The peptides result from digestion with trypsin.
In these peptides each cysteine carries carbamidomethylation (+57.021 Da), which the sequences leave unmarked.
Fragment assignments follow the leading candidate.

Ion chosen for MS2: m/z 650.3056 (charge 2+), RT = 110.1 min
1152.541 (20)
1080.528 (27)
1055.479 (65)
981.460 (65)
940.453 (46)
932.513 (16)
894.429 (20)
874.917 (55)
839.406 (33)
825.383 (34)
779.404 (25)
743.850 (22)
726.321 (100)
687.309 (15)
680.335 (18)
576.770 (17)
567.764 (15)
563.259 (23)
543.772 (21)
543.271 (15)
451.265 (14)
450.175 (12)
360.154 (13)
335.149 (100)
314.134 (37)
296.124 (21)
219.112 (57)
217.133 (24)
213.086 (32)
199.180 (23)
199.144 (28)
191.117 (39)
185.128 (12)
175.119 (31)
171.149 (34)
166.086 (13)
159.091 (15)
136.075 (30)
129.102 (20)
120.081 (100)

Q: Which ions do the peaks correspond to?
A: 120.081 imm(F) | 136.075 imm(Y) | 175.119 y1 | 213.086 PD internal | 217.133 a2 | 296.124 PDT-H2O internal | 314.134 PDT internal | 335.149 y2 | 360.154 b3 | 450.175 y3 | 563.259 y4 | 567.764 y9-H2O++ | 576.770 y9++ | 726.321 y5 | 839.406 y6 | 940.453 y7 | 1055.479 y8 | 1152.541 y9

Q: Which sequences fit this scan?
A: FPDTIYIDCR, almost certain, 99%
Probably mixed in: FAVSDVNDLYR/2 at m/z 649.82, with 219.112 b2 | 451.265 y3 | 680.335 y5 | 779.404 y6 | 894.429 y7 | 981.460 y8 | 1080.528 y9